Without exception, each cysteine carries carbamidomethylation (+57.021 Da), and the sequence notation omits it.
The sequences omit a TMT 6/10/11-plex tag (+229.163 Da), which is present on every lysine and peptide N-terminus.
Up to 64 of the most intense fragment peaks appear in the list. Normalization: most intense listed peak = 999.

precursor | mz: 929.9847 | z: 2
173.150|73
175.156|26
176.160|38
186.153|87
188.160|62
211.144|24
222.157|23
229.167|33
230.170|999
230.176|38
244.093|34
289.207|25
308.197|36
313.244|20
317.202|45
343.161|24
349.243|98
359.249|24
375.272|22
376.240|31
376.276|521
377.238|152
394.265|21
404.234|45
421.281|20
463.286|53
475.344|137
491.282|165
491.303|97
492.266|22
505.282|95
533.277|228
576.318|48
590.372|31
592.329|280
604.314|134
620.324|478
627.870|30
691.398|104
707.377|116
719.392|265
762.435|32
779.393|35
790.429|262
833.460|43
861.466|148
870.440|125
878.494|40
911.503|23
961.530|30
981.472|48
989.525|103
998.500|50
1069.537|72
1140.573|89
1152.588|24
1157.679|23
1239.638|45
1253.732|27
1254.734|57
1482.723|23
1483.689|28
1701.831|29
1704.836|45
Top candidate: FNEVAAQYSEDK, 0.99
PTMs: only the fixed ones
Calculated mass: 1857.9514 Da
Mass error: +1.8 ppm
Backbone bonds with an ion: 10 of 11
Residues whose order the peaks leave open: S9-E10
Identified fragments:
mz,ion
376.276,y1
491.303,y2
707.377,y4
870.440,y5
998.500,y6
1069.537,y7
1140.573,y8
1482.723,y11
377.238,b1
491.282,b2
620.324,b3
719.392,b4
790.429,b5
861.466,b6
989.525,b7
1152.588,b8
1483.689,b11
359.249,y1-NH3
981.472,y6-NH3
349.243,a1
463.286,a2
592.329,a3
691.398,a4
762.435,a5
961.530,a7
244.093,int(NE)
343.161,int(NEV)
230.170,intact tag

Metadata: Sampled organism(s): Homo sapiens. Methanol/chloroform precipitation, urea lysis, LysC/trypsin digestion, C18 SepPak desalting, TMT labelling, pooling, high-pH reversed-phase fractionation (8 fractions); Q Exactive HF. Sample conditions: run type: fraction series; material: cells; fraction: 3. The protein sample was treated with trypsin for digestion. Instrument and fragmentation method: Q Exactive HF, HCD.